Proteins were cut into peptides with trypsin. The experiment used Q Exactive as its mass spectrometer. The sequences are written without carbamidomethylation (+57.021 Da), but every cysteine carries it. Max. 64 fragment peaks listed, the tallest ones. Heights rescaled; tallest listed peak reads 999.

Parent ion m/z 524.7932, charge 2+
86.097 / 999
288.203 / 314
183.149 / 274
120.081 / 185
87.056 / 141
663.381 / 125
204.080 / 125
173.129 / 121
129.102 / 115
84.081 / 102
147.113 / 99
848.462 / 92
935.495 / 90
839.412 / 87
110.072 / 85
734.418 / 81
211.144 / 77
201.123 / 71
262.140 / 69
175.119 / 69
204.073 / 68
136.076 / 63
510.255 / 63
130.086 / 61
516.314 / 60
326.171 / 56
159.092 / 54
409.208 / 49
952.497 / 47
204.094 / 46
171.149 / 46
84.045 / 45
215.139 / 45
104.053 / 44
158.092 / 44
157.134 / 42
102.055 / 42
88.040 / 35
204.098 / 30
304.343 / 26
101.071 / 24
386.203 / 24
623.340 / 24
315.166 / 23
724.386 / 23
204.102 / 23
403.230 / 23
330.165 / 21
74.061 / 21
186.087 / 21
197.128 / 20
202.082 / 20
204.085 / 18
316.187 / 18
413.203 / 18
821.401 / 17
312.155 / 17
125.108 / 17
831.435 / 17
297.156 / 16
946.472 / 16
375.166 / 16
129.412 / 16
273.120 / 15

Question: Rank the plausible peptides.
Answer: LSNAFLDLR
Probability correct: 99%

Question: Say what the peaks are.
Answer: 86.097 [immonium L/I], 87.056 [immonium N], 88.040 [immonium D], 120.081 [immonium F], 158.092 [y1-NH3], 173.129 [a2], 175.119 [y1], 186.087 [int(NA)], 201.123 [b2], 202.082 [int(SN)], 273.120 [int(SNA)], 288.203 [y2], 297.156 [b3-H2O], 315.166 [b3], 386.203 [b4], 403.230 [y3], 516.314 [y4], 663.381 [y5], 734.418 [y6], 831.435 [y7-NH3], 848.462 [y7], 935.495 [y8]

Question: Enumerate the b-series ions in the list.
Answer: b2, b3 and b4.

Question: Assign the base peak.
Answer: m/z 86.097 is immonium L/I: the immonium ion of leucine or isoleucine.